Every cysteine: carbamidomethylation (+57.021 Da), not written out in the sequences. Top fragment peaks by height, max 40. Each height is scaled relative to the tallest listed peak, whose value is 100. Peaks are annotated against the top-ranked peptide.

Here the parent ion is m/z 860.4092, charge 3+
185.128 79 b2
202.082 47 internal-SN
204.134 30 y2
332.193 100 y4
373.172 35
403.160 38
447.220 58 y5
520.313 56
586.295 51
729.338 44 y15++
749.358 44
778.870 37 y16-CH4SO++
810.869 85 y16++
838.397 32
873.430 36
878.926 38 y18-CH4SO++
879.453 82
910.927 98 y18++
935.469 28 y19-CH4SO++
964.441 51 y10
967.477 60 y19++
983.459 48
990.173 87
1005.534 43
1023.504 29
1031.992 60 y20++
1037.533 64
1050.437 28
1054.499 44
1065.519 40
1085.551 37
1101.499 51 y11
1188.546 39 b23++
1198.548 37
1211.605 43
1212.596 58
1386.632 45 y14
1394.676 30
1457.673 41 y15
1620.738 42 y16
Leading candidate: ALSNMELTVYAGEVHALM(ox)GEN(deam)GAGK, 0.98
Formula: C109H175N29O39S2 | Precursor error: +0.6 ppm | Matched intensity: 52% | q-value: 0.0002 | Order not fixed by the main ion series: A1-L2, S3-M5, T8-V9, G12-V14, A16-E20, G22-A23, G24-K25

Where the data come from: Species of origin: Cupriavidus necator H16. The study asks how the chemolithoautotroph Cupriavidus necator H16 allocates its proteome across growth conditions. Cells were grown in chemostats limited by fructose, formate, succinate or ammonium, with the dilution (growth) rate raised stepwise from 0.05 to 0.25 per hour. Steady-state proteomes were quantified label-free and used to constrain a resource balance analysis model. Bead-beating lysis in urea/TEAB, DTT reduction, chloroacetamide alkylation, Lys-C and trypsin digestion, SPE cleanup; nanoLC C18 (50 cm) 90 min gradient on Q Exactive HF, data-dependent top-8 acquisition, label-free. The sample: strain: H16 (DSM 428); genome: GCA_000009285.2; material: whole cells; setting: chemostat steady state; medium: minimal medium, ammonium limitation (fructose carbon source); dilution rate: 0.25 per hour. The digesting enzyme was trypsin. Run on Q Exactive HF, fragmented with HCD.